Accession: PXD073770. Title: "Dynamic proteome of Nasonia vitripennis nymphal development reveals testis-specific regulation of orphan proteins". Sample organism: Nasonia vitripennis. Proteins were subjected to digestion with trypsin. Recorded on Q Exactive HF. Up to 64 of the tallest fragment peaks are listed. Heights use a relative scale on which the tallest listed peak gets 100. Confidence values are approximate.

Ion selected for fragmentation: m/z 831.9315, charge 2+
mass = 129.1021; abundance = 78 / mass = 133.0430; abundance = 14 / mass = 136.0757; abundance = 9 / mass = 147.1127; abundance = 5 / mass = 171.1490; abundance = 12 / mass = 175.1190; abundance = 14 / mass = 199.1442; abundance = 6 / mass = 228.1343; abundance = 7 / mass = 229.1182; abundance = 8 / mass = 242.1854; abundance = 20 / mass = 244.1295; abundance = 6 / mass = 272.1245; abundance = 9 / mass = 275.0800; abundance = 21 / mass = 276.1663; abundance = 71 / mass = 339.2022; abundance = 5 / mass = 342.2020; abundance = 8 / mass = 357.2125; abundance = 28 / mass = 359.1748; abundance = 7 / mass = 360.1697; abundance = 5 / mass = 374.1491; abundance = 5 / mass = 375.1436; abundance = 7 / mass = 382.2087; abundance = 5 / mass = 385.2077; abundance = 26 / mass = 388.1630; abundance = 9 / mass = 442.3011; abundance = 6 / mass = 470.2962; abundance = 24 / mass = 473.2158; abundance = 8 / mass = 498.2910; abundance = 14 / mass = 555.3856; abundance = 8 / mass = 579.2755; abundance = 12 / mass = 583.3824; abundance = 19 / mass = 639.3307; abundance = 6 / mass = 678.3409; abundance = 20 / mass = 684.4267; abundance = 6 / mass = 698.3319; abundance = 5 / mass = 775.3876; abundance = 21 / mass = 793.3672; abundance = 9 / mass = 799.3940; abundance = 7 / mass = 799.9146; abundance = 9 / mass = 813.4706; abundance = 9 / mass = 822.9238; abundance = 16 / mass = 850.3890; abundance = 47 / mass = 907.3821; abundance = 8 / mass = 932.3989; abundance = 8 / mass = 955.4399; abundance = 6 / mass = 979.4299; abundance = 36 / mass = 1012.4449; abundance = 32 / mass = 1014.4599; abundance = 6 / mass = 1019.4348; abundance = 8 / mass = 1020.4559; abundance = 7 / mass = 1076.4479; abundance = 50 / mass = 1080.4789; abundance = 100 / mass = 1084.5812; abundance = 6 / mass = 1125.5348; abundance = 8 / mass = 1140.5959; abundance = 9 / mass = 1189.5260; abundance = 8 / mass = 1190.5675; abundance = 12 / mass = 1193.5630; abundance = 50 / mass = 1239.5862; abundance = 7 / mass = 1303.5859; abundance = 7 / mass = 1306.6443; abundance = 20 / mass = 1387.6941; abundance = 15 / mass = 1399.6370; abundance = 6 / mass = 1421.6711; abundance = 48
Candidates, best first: {"IKDLLTEGDVTSDTR": "99%"}
Molecular formula: C69H119N19O28
Explained intensity: 59%
Bond coverage: 12 of 14
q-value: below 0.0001
Labelled peaks:
- y1, 175.1190
- int(DL), 229.1182
- b2, 242.1854
- int(KD), 244.1295
- int(GDV), 272.1245
- y2, 276.1663
- b3-H2O, 339.2022
- int(DLL), 342.2020
- b3, 357.2125
- a4, 442.3011
- b4, 470.2962
- a5, 555.3856
- y5, 579.2755
- b5, 583.3824
- y6, 678.3409
- b6, 684.4267
- y14++, 775.3876
- y7, 793.3672
- b7, 813.4706
- p-H2O++, 822.9238
- y8, 850.3890
- y9, 979.4299
- y10, 1080.4789
- b10, 1084.5812
- y11, 1193.5630
- y12, 1306.6443
- b13, 1387.6941
- y13, 1421.6711
Probably co-isolated: VVC(+57.02)NIGSSM(+15.99)SC(+57.02)YLR (2+), giving b2 199.1442, b3 359.1748, b4 473.2158, y5 698.3319, y7 932.3989, y9 1076.4479, y10 1189.5260